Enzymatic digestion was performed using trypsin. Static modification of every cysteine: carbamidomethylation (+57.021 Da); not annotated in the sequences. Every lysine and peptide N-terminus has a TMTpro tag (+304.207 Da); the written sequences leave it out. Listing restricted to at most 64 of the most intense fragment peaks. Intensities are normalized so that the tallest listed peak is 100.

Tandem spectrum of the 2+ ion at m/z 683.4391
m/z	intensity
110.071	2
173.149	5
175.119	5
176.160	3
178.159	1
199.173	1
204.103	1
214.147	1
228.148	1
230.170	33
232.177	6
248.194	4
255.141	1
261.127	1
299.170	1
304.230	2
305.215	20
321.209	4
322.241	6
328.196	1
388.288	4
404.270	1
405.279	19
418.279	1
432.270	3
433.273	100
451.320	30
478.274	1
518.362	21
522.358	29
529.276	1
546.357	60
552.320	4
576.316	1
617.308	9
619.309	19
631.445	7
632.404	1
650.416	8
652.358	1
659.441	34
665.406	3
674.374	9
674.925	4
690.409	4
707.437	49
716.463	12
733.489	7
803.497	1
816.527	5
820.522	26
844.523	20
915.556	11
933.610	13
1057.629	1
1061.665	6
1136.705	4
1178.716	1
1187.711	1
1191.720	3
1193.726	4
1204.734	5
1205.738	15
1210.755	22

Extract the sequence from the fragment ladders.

The precursor at m/z 683.4391, charge 2+, has a neutral mass of 1364.864 Da.

The y-ion series, read from the C-terminus, with a start of 19.018 (water plus a proton):
y1 451.320: +432.302 = K(+304.21)
y2 522.358: +71.038 = A
y3 650.416: +128.058 = Q
y4 707.437: +57.021 = G
y5 820.522: +113.085 = L/I
y6 933.610: +113.088 = L/I
What is left from the last y ion to MH+: 432.26 = Q with the terminal +304.21

b series, N-terminal residue first, counted from a proton (1.007):
b1 433.273: +432.266 = Q with the terminal +304.21
b2 546.357: +113.084 = L/I
b3 659.441: +113.084 = L/I
b4 716.463: +57.022 = G
b5 844.523: +128.060 = Q
b6 915.556: +71.033 = A
From the last b ion up to MH+ less water: 432.30 = K(+304.21)

The peptide matched here is QIIGQAK; its mass is calculated as 1364.864 Da. Caveat: nothing in these steps tells L from I.

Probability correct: 99%
Peak identities:
* 299.170 = internal-IGQ
* 305.215 = cleaved tag
* 405.279 = a1
* 433.273 = b1
* 451.320 = y1
* 518.362 = a2
* 522.358 = y2
* 546.357 = b2
* 631.445 = a3
* 632.404 = y3-H2O
* 650.416 = y3
* 659.441 = b3
* 674.925 = p-NH3++
* 690.409 = y4-NH3
* 707.437 = y4
* 716.463 = b4
* 803.497 = y5-NH3
* 816.527 = a5
* 820.522 = y5
* 844.523 = b5
* 915.556 = b6
* 933.610 = y6